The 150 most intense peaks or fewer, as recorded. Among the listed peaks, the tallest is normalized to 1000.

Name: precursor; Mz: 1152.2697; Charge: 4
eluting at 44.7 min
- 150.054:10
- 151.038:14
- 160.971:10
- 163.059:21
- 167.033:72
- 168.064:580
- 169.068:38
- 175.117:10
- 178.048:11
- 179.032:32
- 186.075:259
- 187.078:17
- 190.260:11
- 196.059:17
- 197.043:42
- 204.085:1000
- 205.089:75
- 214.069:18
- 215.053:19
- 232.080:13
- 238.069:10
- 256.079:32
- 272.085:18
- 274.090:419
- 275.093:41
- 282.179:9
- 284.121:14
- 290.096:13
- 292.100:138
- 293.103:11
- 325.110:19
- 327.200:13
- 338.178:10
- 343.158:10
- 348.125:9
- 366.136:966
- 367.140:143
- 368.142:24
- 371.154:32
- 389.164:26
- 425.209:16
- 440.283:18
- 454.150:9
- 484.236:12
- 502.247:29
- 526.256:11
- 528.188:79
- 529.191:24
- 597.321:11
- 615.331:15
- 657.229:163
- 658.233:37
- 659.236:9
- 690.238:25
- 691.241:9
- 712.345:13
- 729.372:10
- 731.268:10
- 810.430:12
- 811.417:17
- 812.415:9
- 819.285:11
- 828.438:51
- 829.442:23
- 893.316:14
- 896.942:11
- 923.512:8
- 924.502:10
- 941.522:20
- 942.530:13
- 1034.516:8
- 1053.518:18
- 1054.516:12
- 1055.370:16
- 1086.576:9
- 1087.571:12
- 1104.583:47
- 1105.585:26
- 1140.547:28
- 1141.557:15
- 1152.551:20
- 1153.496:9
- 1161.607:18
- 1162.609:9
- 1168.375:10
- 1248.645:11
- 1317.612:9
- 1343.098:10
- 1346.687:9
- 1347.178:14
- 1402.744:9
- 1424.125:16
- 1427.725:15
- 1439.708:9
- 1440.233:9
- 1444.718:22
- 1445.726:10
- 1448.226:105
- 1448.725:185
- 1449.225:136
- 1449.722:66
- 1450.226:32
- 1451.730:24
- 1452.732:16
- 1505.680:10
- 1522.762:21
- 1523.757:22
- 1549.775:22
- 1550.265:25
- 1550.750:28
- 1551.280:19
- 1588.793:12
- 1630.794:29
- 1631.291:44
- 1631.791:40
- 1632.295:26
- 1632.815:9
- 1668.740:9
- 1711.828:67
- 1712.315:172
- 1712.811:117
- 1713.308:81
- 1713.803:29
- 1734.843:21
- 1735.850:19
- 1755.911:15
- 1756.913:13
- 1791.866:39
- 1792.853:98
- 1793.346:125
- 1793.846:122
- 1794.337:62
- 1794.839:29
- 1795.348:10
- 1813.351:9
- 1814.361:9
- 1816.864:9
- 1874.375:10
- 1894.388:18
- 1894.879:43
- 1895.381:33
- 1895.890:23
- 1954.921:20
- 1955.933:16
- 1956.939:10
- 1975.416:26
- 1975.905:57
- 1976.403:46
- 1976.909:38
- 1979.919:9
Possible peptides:
#1 SDSVILNVLYGPDAPTISPLN[Glycan:HexNAc4Hex5NeuAc1]TSYR, probable, 90%
Explained intensity: 81%
Peak identities: 168.064 [oxonium HexNAc-2H2O], 169.068 [oxonium HexNAc-2H2O isotope], 175.117 [y_1], 186.075 [oxonium HexNAc-H2O], 187.078 [oxonium HexNAc-H2O isotope], 204.085 [oxonium HexNAc], 205.089 [oxonium HexNAc isotope], 272.085 [b_3-H2O], 274.090 [oxonium NeuAc-H2O], 275.093 [oxonium NeuAc-H2O isotope], 284.121 [int(PDA)], 290.096 [b_3], 292.100 [oxonium NeuAc], 293.103 [oxonium NeuAc isotope], 327.200 [int(LNV)], 366.136 [oxonium HexHexNAc], 367.140 [oxonium HexHexNAc isotope], 368.142 [oxonium HexHexNAc 2nd isotope], 371.154 [b_4-H2O], 389.164 [b_4], 425.209 [y_3], 440.283 [int(VILN)], 484.236 [b_5-H2O], 502.247 [b_5], 526.256 [y_4], 528.188 [oxonium Hex2HexNAc], 529.191 [oxonium Hex2HexNAc isotope], 597.321 [b_6-H2O], 615.331 [b_6], 657.229 [oxonium HexHexNAcNeuAc], 658.233 [oxonium HexHexNAcNeuAc isotope], 659.236 [oxonium HexHexNAcNeuAc 2nd isotope], 712.345 [b_7-NH3], 729.372 [b_7], 810.430 [b_8-H2O], 811.417 [b_8-NH3], 812.415 [b_8-NH3 isotope], 828.438 [b_8], 829.442 [b_8 isotope], 941.522 [b_9], 942.530 [b_9 isotope], 1104.583 [b_10], 1105.585 [b_10 isotope], 1161.607 [b_11], 1162.609 [b_11 isotope], 1248.645 [y_11], 1444.718 [b_14], 1445.726 [b_14 isotope], 1448.226 [Y1++], 1448.725 [Y1++ isotope], 1449.225 [Y1++ 2nd isotope], 1449.722 [Y1++ 3rd isotope], 1523.757 [b_15-H2O], 1549.775 [Y2++], 1550.265 [Y2++ isotope], 1588.793 [y_15], 1630.794 [Y3++], 1631.291 [Y3++ isotope], 1631.791 [Y3++ 2nd isotope], 1632.295 [Y3++ 3rd isotope], 1711.828 [Y4++], 1712.315 [Y4++ isotope], 1712.811 [Y4++ 2nd isotope], 1713.308 [Y4++ 3rd isotope], 1755.911 [b_17], 1756.913 [b_17 isotope], 1792.853 [Y5++], 1793.346 [Y5++ isotope], 1793.846 [Y5++ 2nd isotope], 1794.337 [Y5++ 3rd isotope]

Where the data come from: The digestion used trypsin. Fragmentation | HCD.